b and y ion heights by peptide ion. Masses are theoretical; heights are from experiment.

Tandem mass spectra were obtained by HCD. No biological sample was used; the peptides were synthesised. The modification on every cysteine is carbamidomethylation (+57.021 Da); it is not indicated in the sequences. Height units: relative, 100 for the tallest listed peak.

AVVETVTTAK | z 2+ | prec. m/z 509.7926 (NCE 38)
147.113  19 <y1>
171.113  100 <b2>
218.150  29 <y2>
270.181  11 <b3>
319.198  48 <y3>
399.224  2 <b4>
420.245  79 <y4>
500.271  1 <b5>
519.314  23 <y5>
620.361  73 <y6>
749.404  61 <y7>
848.472  46 <y8>
947.541  1 <y9>

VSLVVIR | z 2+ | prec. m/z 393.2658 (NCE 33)
175.119  87 <y1>
187.108  23 <b2>
288.203  21 <y2>
387.271  46 <y3>
486.340  70 <y4>
599.424  54 <y5>
686.456  100 <y6>

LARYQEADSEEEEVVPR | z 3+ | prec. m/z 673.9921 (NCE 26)
175.119  10 <y1>
185.128  4 <b2>
235.658  4 <y4^2>
272.172  100 <y2>
316.679  2 <b5^2>
341.230  4 <b3>
371.240  65 <y3>
381.201  6 <b6^2>
416.719  10 <b7^2>
429.222  4 <y7^2>
470.309  57 <y4>
474.233  16 <b8^2>
517.749  14 <b9^2>
582.270  12 <b10^2>
599.351  53 <y5>
632.352  16 <b5>
646.791  10 <b11^2>
711.313  8 <b12^2>
728.394  45 <y6>
761.394  18 <b6>
775.834  14 <b13^2>
832.431  18 <b7>
857.436  39 <y7>
947.458  24 <b8>
986.479  6 <y8>
1034.490  6 <b9>
1073.511  6 <y9>
1163.533  12 <b10>
1188.538  4 <y10>
1292.575  4 <b11>

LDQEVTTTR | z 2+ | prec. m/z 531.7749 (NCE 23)
175.119  4 <y1>
229.118  34 <b2>
276.167  9 <y2>
357.177  36 <b3>
377.214  21 <y3>
417.719  87 <y7^2>
475.233  17 <y8^2>
478.262  100 <y4>
486.219  34 <b4>
577.330  72 <y5>
585.288  31 <b5>
686.336  8 <b6>
706.373  67 <y6>
787.383  1 <b7>
834.432  48 <y7>
949.458  35 <y8>

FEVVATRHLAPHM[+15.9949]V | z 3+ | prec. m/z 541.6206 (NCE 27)
265.122  10 <y2>
277.118  75 <b2>
376.187  15 <b3>
402.181  5 <y3>
470.754  4 <b8^2>
475.255  2 <b4>
499.233  23 <y4>
527.296  4 <b9^2>
539.285  7 <y9^2>
562.814  4 <b10^2>
570.270  6 <y5>
574.803  34 <y10^2>
624.338  61 <y11^2>
673.872  100 <y12^2>
679.870  13 <b12^2>
683.354  1 <y6>
738.393  23 <y13^2>
803.441  1 <b7>
940.500  2 <b8>
1124.621  1 <b10>

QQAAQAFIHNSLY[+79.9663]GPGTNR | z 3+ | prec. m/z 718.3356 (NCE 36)
175.119  29 <y1>
257.124  23 <b2>
272.646  5 <y5^2>
289.162  7 <y2>
328.162  7 <b3>
390.210  15 <y3>
399.199  3 <b4>
447.231  12 <y4>
527.257  5 <b5>
544.284  45 <y5>
601.305  100 <y6>
648.280  74 <y11^2>
704.822  11 <y12^2>
778.356  16 <y13^2>
805.362  12 <b14^2>
813.875  24 <y14^2>
844.335  86 <y7>
913.423  13 <y16^2>
948.941  14 <y17^2>
957.419  42 <y8>
1044.451  100 <y9>
1158.494  94 <y10>
1295.553  47 <y11>
1408.637  14 <y12>